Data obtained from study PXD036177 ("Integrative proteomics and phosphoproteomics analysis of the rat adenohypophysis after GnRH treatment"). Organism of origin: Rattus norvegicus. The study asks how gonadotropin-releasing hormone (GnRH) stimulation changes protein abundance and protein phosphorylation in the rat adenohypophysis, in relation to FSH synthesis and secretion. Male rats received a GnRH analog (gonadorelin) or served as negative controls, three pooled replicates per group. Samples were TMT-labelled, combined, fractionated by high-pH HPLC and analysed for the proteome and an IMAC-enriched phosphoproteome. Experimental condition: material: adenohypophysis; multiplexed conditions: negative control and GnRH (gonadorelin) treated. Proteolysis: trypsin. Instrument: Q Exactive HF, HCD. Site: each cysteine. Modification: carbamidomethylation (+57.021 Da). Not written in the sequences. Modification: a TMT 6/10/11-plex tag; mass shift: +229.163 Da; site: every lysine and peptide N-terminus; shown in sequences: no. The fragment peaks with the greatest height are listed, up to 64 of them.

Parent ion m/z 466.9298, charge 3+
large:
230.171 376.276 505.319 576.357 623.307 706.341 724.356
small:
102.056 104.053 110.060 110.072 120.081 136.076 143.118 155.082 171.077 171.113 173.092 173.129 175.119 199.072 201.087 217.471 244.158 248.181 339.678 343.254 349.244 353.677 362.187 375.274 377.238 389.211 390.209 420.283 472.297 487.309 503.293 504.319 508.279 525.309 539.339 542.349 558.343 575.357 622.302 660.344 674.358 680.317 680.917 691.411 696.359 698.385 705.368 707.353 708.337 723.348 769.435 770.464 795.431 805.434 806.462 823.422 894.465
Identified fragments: 376.276 = y1 | 505.319 = y2 | 576.357 = y3 | 377.238 = b1 | 508.279 = b2 | 623.307 = b3 | 724.356 = b4 | 823.422 = b5 | 894.465 = b6 | 487.309 = y2-H2O | 244.158 = y2-H2O 2+ | 558.343 = y3-H2O | 706.341 = b4-H2O | 349.244 = a1 | 696.359 = a4 | 795.431 = a5 | 143.118 = int VA-CO | 171.113 = int VA | 173.092 = int AE-CO | 201.087 = int AE | 102.056 = immonium E | 104.053 = immonium M | 120.081 = immonium F | 230.171 = whole tag
Peptide call: FMDTVAEK - 0.99
Chemical formula: C57[13C]8H105N11[15N]2O18S
Precursor mass error: +3.2 ppm
Neutral mass: 1397.768 Da